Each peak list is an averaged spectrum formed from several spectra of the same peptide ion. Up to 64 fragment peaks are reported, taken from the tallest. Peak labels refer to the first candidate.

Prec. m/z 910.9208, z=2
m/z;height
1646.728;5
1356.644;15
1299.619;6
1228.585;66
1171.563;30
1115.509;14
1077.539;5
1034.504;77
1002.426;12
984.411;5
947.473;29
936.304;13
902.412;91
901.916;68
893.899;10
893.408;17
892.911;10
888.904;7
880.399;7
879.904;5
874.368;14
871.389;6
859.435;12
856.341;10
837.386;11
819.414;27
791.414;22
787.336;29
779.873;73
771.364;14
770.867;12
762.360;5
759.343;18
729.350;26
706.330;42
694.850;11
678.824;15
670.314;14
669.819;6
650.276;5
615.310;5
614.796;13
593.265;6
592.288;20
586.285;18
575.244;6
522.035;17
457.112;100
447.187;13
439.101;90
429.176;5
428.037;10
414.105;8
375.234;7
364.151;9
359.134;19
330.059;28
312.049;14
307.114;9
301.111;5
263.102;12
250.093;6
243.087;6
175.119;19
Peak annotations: 175.12 y1 +R; 375.23 y3 +TV; 592.29 y5 +GC(+57.02); 706.33 y6 +N; 819.41 y7 +I; 947.47 y8 +Q; 1034.50 y9 +S; 1171.56 y10 +H; 586.29 y10(2+); 1228.59 y11 +G; 614.80 y11(2+); 1356.64 y12 +Q; 678.82 y12(2+); 729.35 y13(2+) +T; 779.87 y14(2+) +T; 837.39 y15(2+) +D; 263.10 b2 +FD; 364.15 b3 +T; 650.28 b6 +TQG; 787.34 b7 +H; 874.37 b8 +S; 1002.43 b9 +Q; 1115.51 b10 +I; 1646.73 b15; 669.82 y12-H2O(2+); 670.31 y12-NH3(2+); 770.87 y14-H2O(2+); 771.36 y14-NH3(2+); 447.19 b4-H2O; 575.24 b5-H2O; 429.18 b8-NH3(2+); 984.41 b9-H2O; 759.34 a7; 901.92 p-H2O(2+); 902.41 p-NH3(2+)
Ranked matches:
1. FDTTQGHSQINGC(+57.02)TVR - 0.99
Mods: carbamidomethylation on C13
Matched intensity: 64%
From protein: Tryptophanase (tnaA, P0A853)
Protein's organism: Escherichia coli

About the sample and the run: Sample source (organism): Escherichia coli. MS/MS fragmentation: HCD.